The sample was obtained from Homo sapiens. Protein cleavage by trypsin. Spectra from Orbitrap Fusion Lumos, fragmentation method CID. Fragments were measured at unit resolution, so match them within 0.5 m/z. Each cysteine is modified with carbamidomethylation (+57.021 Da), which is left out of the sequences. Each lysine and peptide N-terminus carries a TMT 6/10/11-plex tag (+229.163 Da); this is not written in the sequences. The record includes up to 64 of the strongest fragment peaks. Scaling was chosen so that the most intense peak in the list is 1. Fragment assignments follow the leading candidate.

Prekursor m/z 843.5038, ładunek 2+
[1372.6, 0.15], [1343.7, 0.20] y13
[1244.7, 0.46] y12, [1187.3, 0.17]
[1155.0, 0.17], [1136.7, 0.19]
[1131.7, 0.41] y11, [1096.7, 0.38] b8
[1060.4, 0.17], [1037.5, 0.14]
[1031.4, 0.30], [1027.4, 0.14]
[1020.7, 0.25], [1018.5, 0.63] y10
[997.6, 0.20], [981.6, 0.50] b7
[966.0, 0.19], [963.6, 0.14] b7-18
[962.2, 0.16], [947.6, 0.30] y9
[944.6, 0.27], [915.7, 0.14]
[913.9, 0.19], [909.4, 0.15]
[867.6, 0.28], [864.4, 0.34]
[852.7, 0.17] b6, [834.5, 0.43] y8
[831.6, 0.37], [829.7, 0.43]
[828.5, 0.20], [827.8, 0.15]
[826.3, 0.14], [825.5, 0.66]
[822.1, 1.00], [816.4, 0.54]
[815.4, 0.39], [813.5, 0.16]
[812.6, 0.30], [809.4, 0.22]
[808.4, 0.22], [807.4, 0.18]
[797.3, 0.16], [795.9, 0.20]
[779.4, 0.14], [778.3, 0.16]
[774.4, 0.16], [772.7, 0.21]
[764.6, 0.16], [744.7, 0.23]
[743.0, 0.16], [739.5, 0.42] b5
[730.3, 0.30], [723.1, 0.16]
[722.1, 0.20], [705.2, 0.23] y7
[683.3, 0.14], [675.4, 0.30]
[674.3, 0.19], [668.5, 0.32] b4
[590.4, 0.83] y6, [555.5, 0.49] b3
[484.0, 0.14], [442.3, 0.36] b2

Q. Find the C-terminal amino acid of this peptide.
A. Arginine, written R.

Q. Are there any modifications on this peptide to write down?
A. No, there is none to report.

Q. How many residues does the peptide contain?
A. Number of residues: 14.

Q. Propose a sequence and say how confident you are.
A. LVLLALEDGSALSR
Match probability: 99%

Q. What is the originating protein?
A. Roquin-1 (RC3H1, Q5TC82), residues 206 to 219 (shared; other genes: 1).

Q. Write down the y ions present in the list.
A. y6, y7, y8, y9, y10, y11, y12 and y13.

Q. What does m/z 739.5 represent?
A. The identity of the m/z 739.5 peak is b5: the first 5 residues (LVLLA), charge 1+.